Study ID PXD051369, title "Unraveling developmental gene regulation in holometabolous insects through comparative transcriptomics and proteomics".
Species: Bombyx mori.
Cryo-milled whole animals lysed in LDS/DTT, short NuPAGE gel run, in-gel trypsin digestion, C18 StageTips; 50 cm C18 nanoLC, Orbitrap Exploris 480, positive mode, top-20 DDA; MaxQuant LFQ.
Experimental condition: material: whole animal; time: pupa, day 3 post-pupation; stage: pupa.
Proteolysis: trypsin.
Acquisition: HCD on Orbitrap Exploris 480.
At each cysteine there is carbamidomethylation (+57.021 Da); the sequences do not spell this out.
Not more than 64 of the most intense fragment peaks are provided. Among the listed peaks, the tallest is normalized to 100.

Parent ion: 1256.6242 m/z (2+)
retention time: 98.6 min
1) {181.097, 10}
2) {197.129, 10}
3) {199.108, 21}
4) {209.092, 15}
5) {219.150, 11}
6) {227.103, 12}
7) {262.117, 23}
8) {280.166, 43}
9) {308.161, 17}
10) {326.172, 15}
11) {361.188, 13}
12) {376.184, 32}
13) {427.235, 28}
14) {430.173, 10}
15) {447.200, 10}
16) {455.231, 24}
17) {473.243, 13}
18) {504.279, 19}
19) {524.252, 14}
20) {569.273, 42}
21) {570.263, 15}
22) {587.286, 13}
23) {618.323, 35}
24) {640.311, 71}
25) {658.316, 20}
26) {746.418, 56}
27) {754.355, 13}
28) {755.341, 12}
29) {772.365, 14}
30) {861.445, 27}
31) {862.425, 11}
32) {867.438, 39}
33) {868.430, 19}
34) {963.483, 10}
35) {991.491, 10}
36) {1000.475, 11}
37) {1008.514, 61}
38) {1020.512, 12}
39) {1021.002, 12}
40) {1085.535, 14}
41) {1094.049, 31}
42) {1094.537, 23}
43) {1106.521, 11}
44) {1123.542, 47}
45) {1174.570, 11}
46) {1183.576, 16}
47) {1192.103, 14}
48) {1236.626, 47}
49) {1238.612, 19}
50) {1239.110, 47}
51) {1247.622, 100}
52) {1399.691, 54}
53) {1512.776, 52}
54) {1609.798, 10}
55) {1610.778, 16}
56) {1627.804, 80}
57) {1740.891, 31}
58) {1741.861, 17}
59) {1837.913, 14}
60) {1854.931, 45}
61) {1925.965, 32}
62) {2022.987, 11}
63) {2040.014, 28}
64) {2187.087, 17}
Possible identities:
1) EPVFNANIDLYLDFDKNKNDK [confident]
Modifications: none
Precursor mass error: +2.3 ppm
Share of listed intensity explained: 84%
Bonds covered: 19 of 20
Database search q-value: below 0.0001
Measured neutral mass: 2511.234 Da
Residues whose order the peaks leave open: N19-D20
Peaks accounted for: 376.184 = y3; 504.279 = y4; 618.323 = y5; 746.418 = y6; 861.445 = y7; 1008.514 = y8; 1123.542 = y9; 1236.626 = y10; 1399.691 = y11; 1512.776 = y12; 1627.804 = y13; 1740.891 = y14; 1854.931 = y15; 1925.965 = y16; 963.483 = y16²⁺; 2040.014 = y17; 1020.512 = y17²⁺; 2187.087 = y18; 1094.049 = y18²⁺; 1192.103 = y20²⁺; 227.103 = b2; 326.172 = b3; 473.243 = b4; 587.286 = b5; 658.316 = b6; 772.365 = b7; 1000.475 = b9; 1183.576 = b20²⁺; 991.491 = y8-NH3; 1106.521 = y9-NH3; 1609.798 = y13-H2O; 1610.778 = y13-NH3; 1837.913 = y15-NH3; 2022.987 = y17-NH3; 1085.535 = y18-NH3²⁺; 209.092 = b2-H2O; 308.161 = b3-H2O; 455.231 = b4-H2O; 569.273 = b5-H2O; 570.263 = b5-NH3; 640.311 = b6-H2O; 754.355 = b7-H2O; 755.341 = b7-NH3; 867.438 = b8-H2O; 868.430 = b8-NH3; 1174.570 = b20-H2O²⁺; 199.108 = a2; 1247.622 = parent-H2O²⁺; 197.129 = internal PV; 361.188 = internal VFN; 447.200 = internal FNAN